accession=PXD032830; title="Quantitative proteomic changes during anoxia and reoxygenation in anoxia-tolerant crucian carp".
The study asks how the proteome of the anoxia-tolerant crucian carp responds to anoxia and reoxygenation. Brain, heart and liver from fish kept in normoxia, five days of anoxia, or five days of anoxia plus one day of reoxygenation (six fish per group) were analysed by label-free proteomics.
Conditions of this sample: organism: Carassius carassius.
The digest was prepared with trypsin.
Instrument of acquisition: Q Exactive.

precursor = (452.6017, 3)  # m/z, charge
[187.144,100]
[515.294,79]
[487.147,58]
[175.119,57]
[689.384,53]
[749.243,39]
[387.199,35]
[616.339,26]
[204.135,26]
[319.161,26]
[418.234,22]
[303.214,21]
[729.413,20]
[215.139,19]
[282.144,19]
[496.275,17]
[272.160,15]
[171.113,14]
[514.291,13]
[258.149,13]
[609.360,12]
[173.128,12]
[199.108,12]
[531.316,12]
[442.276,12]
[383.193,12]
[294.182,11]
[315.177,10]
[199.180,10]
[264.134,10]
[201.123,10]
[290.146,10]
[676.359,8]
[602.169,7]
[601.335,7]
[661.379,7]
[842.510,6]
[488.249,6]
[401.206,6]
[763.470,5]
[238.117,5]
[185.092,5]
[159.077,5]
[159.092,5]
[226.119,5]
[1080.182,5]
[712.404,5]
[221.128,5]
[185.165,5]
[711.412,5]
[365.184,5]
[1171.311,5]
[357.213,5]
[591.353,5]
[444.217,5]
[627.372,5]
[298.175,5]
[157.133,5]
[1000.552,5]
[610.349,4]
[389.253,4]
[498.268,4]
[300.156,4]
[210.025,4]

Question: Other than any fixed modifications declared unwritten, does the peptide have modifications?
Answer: No reportable modification.

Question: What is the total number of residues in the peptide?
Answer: Number of residues: 12.

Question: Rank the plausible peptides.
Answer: TPTTILLTPDRK - secure, 99%

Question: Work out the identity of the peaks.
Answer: 171.113 a_2, 199.108 b_2, 258.149 y_4(2+), 272.160 a_3, 282.144 b_3-H2O, 300.156 b_3, 303.214 y_2, 383.193 b_4-H2O, 401.206 b_4, 418.234 y_3, 496.275 b_5-H2O, 498.268 y_4-NH3, 514.291 b_5, 515.294 y_4, 609.360 b_6-H2O, 616.339 y_5, 627.372 b_6, 711.412 y_6-H2O, 712.404 y_6-NH3, 729.413 y_6, 842.510 y_7

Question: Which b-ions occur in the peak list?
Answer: b2, b3, b4, b5 and b6.

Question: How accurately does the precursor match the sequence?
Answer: The m/z calculates to 452.6013, so the error is +0.9 ppm.

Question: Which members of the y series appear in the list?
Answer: y2, y3, y4, y5, y6 and y7.